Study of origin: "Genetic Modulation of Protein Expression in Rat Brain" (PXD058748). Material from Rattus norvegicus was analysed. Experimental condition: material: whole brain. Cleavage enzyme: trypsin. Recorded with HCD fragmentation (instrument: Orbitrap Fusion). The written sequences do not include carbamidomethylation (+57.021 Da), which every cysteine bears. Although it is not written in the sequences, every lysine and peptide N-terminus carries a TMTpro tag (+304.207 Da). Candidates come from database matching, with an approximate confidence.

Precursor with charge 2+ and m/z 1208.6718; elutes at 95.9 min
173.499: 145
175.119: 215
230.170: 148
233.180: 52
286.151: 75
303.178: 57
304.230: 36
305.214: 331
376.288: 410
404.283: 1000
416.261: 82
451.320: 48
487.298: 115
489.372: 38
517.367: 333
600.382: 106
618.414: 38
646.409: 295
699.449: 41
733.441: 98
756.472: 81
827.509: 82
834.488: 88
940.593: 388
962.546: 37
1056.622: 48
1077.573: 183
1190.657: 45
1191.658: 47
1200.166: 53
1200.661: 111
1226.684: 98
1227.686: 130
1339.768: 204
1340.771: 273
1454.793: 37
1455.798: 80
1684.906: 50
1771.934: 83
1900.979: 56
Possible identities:
1) VIESTQDLGNDLAGVLALQR | 99%
Modifications: only the fixed ones
Calculated monoisotopic mass: 2415.3294 Da
Precursor mass error: -0.1 ppm
Cleavages seen: 17 of 19
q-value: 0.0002
Measured neutral mass: 2415.329 Da
Residues the ladder does not order: G9-D11
Ion assignments: 175.119: y1, 286.151: y2-NH3, 303.178: y2, 305.214: cleaved tag, 376.288: a1, 404.283: b1, 416.261: y3, 487.298: y4, 489.372: a2, 517.367: b2, 600.382: y5, 618.414: a3, 646.409: b3, 699.449: y6, 733.441: b4, 756.472: y7, 827.509: y8, 834.488: b5, 940.593: y9, 962.546: b6, 1077.573: b7, 1190.657: b8, 1191.658: b8 M+1, 1200.166: precursor-NH3++, 1200.661: precursor-NH3++ M+1, 1226.684: y12, 1227.686: y12 M+1, 1339.768: y13, 1340.771: y13 M+1, 1454.793: y14